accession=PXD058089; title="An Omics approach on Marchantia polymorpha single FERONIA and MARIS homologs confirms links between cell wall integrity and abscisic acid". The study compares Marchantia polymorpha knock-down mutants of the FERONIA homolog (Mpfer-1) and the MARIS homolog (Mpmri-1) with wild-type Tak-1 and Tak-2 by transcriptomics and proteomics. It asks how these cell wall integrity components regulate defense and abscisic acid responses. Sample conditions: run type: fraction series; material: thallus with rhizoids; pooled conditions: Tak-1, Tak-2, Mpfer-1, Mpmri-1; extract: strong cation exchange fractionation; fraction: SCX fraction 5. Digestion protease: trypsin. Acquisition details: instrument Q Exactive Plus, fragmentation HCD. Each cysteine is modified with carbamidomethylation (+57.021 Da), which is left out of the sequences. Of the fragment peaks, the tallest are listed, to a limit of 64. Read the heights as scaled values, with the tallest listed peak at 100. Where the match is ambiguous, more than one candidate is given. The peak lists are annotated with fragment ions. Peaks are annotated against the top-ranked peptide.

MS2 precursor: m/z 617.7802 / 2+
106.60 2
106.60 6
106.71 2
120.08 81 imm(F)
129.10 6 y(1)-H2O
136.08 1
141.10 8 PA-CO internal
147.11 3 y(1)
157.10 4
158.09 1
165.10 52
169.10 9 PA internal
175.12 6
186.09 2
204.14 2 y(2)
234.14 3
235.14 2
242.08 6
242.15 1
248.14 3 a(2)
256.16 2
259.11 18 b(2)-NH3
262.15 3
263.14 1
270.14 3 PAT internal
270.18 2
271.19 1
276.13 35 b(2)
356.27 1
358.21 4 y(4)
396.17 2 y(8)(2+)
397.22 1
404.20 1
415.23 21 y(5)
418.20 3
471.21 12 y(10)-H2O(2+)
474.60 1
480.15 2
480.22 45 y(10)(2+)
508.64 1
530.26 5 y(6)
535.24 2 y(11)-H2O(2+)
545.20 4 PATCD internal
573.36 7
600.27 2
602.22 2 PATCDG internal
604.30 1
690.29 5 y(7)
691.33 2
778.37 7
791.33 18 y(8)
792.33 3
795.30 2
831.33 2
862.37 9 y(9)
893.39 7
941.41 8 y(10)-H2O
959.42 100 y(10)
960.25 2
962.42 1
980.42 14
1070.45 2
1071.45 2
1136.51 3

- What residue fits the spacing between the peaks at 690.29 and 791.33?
  Gap 101.04: threonine (T), residue mass 101.05.

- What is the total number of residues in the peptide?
  Number of residues: 12.

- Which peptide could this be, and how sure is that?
  FQPATCDGPGGK
ID confidence: confident
Likely interfering peptide: VGVSDSSSVGGER, 2+, precursor 618.30. Ions: b(2) 157.10; y(1) 175.12; b(3) 256.16; y(4) 418.20; y(6) 604.30; y(7) 691.33; y(8) 778.37; y(9) 893.39; y(10) 980.42